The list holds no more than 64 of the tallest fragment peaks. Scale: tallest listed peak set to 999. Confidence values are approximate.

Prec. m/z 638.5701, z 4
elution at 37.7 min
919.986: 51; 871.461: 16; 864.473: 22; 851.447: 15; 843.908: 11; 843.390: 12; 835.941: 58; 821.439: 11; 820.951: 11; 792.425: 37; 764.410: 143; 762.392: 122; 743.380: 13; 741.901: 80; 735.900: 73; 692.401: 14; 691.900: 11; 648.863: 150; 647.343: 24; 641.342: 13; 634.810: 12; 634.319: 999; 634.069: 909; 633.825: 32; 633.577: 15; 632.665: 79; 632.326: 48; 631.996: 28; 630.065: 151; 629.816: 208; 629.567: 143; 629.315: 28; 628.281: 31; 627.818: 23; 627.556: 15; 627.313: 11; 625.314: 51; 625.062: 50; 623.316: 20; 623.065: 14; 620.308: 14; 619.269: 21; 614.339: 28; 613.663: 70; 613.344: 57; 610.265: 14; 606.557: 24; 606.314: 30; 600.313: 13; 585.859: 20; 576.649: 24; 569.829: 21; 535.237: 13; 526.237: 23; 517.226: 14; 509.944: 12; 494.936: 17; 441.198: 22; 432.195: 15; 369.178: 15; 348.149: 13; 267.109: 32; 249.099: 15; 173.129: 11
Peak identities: 569.829 y9++ | 613.344 y10++ | 648.863 y11++ | 741.901 y12++ | 494.936 y12+++ | 792.425 y13++ | 835.941 y14++ | 871.461 y15++ | 919.986 y16++ | 613.663 y16+++ | 647.343 y17+++ | 743.380 y19+++ | 762.392 y20+++ | 606.314 y21++++ | 267.109 b2+ | 441.198 b8++ | 535.237 b10++ | 628.281 b11++ | 249.099 b2-H2O+ | 348.149 b6-H2O++ | 432.195 b8-H2O++ | 526.237 b10-H2O++ | 619.269 b11-H2O++ | 634.069 parent-H2O++++ | 634.319 parent-NH3++++
Top hit: EHGC[Carbamidomethyl]KTPASTWASPRPLLNWSR
Match probability: 99%
Calculated monoisotopic mass: 2550.2550 Da | Precursor neutral mass: 2550.251 Da | Order not shown by the fragments: C4-K5, P14-R22

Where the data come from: Sample conditions: run type: standard. Which fragmentation method? HCD. Source: synthetic peptides.